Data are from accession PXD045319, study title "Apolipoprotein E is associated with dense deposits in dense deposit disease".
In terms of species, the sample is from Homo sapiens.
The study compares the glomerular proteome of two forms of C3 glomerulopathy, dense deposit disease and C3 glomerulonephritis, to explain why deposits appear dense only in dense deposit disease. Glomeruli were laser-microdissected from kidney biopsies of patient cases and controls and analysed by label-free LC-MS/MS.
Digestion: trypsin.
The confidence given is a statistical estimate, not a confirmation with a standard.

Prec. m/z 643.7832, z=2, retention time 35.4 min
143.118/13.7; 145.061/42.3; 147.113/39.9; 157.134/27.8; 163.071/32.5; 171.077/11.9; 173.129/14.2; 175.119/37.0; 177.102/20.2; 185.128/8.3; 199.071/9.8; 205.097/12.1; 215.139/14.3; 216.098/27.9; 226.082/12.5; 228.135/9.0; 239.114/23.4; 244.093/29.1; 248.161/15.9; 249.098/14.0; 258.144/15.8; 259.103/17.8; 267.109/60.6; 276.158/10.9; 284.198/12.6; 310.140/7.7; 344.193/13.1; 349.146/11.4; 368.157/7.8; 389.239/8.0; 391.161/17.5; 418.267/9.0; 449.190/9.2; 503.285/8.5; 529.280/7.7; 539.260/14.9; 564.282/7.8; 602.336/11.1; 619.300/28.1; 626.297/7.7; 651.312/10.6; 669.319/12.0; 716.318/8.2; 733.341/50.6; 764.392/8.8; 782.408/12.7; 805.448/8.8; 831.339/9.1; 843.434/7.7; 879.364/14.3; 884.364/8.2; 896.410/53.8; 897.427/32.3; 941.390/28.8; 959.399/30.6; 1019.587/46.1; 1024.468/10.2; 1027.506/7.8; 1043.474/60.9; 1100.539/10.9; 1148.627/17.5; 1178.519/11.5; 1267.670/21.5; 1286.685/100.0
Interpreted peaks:
175.12,y1 +R
449.19,y3 +C[Carbamidomethyl]N
619.30,y5 +GL
733.34,y6 +N
896.41,y7 +Y
1043.47,y8 +F
244.09,b2 +NE
391.16,b3 +F
716.32,y6-NH3
226.08,b2-H2O
216.10,a2
Matches:
- NEFYNGLC[Carbamidomethyl]NR | confident
Mods: carbamidomethylation on C8
Precursor error: +0.7 ppm
Bonds covered: 6 of 9
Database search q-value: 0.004
Source protein: Complement component C9 (C9, P02748)
Location: 174-183
Taxon: Homo sapiens
Termini: one end was not made by the enzyme
Residues whose order the peaks leave open: N1-E2, G6-L7, C8-N9